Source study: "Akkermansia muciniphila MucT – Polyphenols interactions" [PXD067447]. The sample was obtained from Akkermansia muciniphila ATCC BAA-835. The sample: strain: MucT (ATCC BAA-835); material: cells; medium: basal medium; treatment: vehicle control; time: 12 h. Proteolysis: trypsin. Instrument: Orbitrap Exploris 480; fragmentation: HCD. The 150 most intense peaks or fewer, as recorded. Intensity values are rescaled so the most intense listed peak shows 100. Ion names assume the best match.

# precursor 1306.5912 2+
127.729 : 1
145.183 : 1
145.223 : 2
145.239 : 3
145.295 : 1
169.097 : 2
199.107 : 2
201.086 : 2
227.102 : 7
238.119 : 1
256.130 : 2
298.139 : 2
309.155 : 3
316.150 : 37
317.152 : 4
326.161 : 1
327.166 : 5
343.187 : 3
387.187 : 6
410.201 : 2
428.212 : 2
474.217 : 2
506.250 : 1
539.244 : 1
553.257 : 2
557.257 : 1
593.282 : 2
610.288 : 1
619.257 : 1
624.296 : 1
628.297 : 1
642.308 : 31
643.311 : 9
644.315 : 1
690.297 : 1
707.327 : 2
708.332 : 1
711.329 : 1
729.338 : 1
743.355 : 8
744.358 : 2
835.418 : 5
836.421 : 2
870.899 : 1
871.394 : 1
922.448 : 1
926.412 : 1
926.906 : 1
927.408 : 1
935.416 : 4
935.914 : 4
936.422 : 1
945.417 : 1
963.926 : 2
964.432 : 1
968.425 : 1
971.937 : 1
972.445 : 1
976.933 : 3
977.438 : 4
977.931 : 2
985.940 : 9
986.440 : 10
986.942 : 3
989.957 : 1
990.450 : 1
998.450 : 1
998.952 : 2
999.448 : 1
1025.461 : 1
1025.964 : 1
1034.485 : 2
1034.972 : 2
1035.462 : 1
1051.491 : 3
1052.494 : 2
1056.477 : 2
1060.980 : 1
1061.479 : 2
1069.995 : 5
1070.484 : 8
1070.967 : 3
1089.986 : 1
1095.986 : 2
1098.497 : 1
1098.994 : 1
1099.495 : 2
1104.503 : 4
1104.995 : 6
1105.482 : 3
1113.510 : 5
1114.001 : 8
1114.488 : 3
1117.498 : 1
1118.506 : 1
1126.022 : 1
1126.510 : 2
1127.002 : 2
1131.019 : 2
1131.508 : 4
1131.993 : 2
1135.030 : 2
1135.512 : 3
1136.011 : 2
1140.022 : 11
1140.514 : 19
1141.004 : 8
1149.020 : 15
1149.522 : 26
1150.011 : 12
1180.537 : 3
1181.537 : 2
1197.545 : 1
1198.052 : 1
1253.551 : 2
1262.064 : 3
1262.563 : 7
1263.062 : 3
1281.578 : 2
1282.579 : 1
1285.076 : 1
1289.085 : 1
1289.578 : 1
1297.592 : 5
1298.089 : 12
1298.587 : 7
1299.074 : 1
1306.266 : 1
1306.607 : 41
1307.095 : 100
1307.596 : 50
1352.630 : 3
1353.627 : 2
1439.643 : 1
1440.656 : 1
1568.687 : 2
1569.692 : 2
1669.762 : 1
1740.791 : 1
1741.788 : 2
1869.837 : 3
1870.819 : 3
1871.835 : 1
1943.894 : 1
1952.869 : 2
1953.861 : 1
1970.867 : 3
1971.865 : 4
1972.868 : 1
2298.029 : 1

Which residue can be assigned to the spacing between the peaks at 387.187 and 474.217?
The interval measures 87.030 and matches serine (S), residue mass 87.032.

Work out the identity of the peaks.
{"169.097": "int. PA", "199.107": "int. TP", "201.086": "y2-H2O", "227.102": "int. PE", "238.119": "int. PAS-H2O", "256.130": "int. PAS", "298.139": "y3-H2O", "316.150": "y3", "317.152": "y3 isotope", "326.161": "b2-NH3", "327.166": "int. PASA", "343.187": "b2", "387.187": "y4", "474.217": "y5", "506.250": "b3", "553.257": "int. PASAPE", "593.282": "b4", "624.296": "y7-H2O", "642.308": "y7", "643.311": "y7 isotope", "644.315": "y7 2nd isotope", "690.297": "b5-NH3", "707.327": "b5", "708.332": "b5 isotope", "711.329": "b12-H2O++", "743.355": "y8", "744.358": "y8 isotope", "835.418": "b6", "836.421": "b6 isotope", "870.899": "b15++", "871.394": "b15++ isotope", "922.448": "b7", "926.412": "b16-H2O++", "926.906": "b16-H2O++ isotope", "927.408": "b16-H2O++ 2nd isotope", "935.416": "b16++", "935.914": "b16++ isotope", "936.422": "b16++ 2nd isotope", "976.933": "b17-H2O++", "977.438": "b17-NH3++", "977.931": "b17-NH3++ isotope", "985.940": "b17++", "986.440": "b17++ isotope", "986.942": "b17++ 2nd isotope", "1025.461": "b18-H2O++", "1025.964": "b18-H2O++ isotope", "1051.491": "b8", "1052.494": "b8 isotope", "1060.980": "b19-H2O++", "1061.479": "b19-NH3++", "1069.995": "b19++", "1104.503": "b20-H2O++", "1104.995": "b20-NH3++", "1113.510": "b20++", "1126.510": "y22-H2O++", "1127.002": "y22-H2O++ isotope", "1135.512": "y22++", "1136.011": "y22++ isotope", "1140.022": "b21-H2O++", "1140.514": "b21-NH3++", "1149.020": "b21++", "1149.522": "b21++ isotope", "1180.537": "b9", "1181.537": "b9 isotope", "1197.545": "b22++", "1198.052": "b22++ isotope", "1253.551": "b23-NH3++", "1262.064": "b23++", "1262.563": "b23++ isotope", "1263.062": "b23++ 2nd isotope", "1281.578": "b10", "1282.579": "b10 isotope", "1297.592": "p-H2O++", "1298.089": "p-NH3++", "1298.587": "p-NH3++ isotope", "1352.630": "b11", "1353.627": "b11 isotope", "1439.643": "b12", "1440.656": "b12 isotope", "1568.687": "b13", "1569.692": "b13 isotope", "1669.762": "b14", "1740.791": "b15", "1741.788": "b15 isotope", "1869.837": "b16", "1952.869": "b17-H2O", "1953.861": "b17-H2O isotope", "1970.867": "b17", "1971.865": "b17 isotope", "1972.868": "b17 2nd isotope"}

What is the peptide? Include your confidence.
WRYSNKSEETASETAETPASAPEA
Confidence in the match: 99%